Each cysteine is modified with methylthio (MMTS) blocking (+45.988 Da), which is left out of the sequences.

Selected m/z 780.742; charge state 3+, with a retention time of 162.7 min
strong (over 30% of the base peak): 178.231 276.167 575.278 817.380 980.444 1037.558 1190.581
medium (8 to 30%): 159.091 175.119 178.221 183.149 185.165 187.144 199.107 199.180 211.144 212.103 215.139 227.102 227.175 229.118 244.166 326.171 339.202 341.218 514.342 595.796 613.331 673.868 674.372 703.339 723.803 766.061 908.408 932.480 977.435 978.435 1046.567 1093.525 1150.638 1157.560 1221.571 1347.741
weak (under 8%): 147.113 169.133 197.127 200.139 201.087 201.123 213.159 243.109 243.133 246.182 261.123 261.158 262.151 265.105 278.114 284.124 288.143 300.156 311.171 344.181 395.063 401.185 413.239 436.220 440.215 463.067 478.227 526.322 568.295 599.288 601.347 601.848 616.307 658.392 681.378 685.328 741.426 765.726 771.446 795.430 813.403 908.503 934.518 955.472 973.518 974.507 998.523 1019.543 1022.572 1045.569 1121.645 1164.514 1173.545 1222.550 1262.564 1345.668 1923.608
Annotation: 1190.581 is y10 | 575.278 is y5 | 817.380 is y7 | 980.444 is y8 | 276.167 is y2 | 1037.558 is b10 | 595.796 is y10(2+) | 227.102 is internal PQ[Deamidated] | 211.144 is internal LP | 183.149 is internal LP-28 | 703.339 is y6 | 326.171 is internal PQ[Deamidated]V | 1093.525 is y9 | 227.175 is b2 | 1150.638 is b11 | 199.180 is a2 | 229.118 is internal Q[Deamidated]V | 175.119 is y1 | 215.139 is internal LE-28 | 199.107 is internal PQ[Deamidated]-28 | 1173.545 is y10-17 | 243.133 is internal LE | 616.307 is internal PLYNQ | 201.123 is internal Q[Deamidated]V-28 | 243.109 is internal NQ | 908.503 is b9 | 300.156 is internal LEG | 284.124 is internal GPQ[Deamidated] | 478.227 is y4 | 288.143 is y5(2+) | 526.322 is b5 | 413.239 is b4 | 1019.543 is b10-18 | 685.328 is y6-18 | 568.295 is internal PQ[Deamidated]VEL | 278.114 is internal YN
Peptide: ILEGLGPQ[Deamidated]VELPLYNQPSDTR
Certainty: 0.90
Calculated mass: 2339.2009 Da; Share of listed intensity explained: 55%

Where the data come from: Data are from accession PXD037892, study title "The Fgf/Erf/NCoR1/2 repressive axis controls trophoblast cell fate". Organism(s): Mus musculus. For digestion, trypsin was used. Fragmentation was carried out by HCD.